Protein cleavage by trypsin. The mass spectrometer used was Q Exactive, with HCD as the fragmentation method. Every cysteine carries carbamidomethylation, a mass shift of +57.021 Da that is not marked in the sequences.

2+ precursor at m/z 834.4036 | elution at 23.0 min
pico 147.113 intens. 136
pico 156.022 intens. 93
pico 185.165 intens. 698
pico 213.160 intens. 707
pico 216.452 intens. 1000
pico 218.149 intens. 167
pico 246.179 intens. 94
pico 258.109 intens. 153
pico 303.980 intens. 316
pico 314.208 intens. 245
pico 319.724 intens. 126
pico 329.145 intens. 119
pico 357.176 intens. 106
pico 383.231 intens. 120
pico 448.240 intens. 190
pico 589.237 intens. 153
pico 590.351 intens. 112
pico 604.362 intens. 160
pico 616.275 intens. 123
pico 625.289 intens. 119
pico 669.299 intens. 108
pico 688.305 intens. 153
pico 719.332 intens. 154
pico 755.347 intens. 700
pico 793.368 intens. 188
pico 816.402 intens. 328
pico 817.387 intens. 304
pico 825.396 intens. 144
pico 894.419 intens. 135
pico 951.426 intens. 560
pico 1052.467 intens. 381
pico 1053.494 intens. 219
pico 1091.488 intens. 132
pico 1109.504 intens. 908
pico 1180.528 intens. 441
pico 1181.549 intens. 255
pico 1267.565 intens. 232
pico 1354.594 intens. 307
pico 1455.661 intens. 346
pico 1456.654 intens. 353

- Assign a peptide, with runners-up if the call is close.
    IVTSSAGTGTTEDTEAK | 99%

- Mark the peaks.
  147.113  y1 +K
218.149  y2 +A
448.240  y4 +TE
793.368  y7 +TED
894.419  y8 +T
951.426  y9 +G
1052.467  y10 +T
1109.504  y11 +G
1180.528  y12 +A
1267.565  y13 +S
1354.594  y14 +S
1455.661  y15 +T
213.160  b2 +IV
314.208  b3 +T
1091.488  y11-H2O
625.289  y13-H2O^2
669.299  y14-NH3^2
719.332  y15-H2O^2
383.231  b4-H2O
185.165  a2
825.396  p-H2O^2
1456.654  y15 iso1

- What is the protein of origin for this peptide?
  SAP domain-containing ribonucleoprotein (SARNP, A0AAA9SNN6), residues 214 to 230; it is shared, with other genes numbering 1.

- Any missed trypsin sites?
  Zero missed sites.

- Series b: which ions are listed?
  b2 and b3.